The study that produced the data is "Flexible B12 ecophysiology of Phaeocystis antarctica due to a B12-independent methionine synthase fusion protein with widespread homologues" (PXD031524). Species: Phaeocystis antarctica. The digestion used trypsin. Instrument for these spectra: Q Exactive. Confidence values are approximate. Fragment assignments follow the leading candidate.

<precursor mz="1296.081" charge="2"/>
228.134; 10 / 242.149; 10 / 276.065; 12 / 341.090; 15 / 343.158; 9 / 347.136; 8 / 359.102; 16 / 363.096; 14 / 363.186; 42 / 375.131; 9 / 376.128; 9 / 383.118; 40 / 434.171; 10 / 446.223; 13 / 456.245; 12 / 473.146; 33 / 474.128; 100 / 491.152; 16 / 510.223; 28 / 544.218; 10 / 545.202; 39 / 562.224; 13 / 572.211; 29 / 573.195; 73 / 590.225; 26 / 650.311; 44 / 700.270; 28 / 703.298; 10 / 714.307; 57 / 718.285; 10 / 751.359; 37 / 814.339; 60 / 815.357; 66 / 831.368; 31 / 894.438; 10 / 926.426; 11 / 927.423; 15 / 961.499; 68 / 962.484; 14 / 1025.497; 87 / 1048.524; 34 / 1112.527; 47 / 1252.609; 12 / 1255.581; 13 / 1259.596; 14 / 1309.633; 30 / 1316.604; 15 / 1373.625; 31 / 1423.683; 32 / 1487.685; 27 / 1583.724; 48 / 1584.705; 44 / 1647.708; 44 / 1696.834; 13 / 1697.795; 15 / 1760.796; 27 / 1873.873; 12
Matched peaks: 363.186 y3 +SEK | 510.223 y4 +M(ox) | 714.307 y6 +GF | 815.357 y7 +T | 1025.497 y9 +PL | 1112.527 y10 +S | 1259.596 y11 +F | 1316.604 y12 +G | 1373.625 y13 +G | 1487.685 y14 +N | 1647.708 y15 +C(cam) | 1760.796 y16 +L | 1873.873 y17 +L | 376.128 b3 +QSC(cam) | 491.152 b4 +D | 590.225 b5 +V | 718.285 b6 +Q | 831.368 b7 +L | 446.223 y4-64 | 751.359 y7-64 | 961.499 y9-64 | 1048.524 y10-64 | 650.311 y12-17^2 | 1309.633 y13-64 | 1423.683 y14-64 | 1583.724 y15-64 | 359.102 b3-17 | 473.146 b4-18 | 474.128 b4-17 | 572.211 b5-18 | 573.195 b5-17 | 700.270 b6-18 | 814.339 b7-17 | 926.426 b8-18 | 927.423 b8-17 | 228.134 internal VQ | 242.149 internal QL | 276.065 internal C(cam)D | 343.158 internal DVQ | 363.096 internal SC(cam)D | 375.131 internal C(cam)DV | 456.245 internal DVQL
Peptide: QSC(cam)DVQLLC(cam)NGGFSPLTGFM(ox)SEK
Posterior probability: 0.99
Other candidates: -
Elemental formula: C109H171N29O38S3
Matched intensity: 83%
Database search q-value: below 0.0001
Protein: Sulfate adenylyltransferase (PANT1444_LOCUS11596, A0A7S0HQS1)
Residues: 69-91
Organism: Phaeocystis antarctica
Neutral mass: 2590.147 Da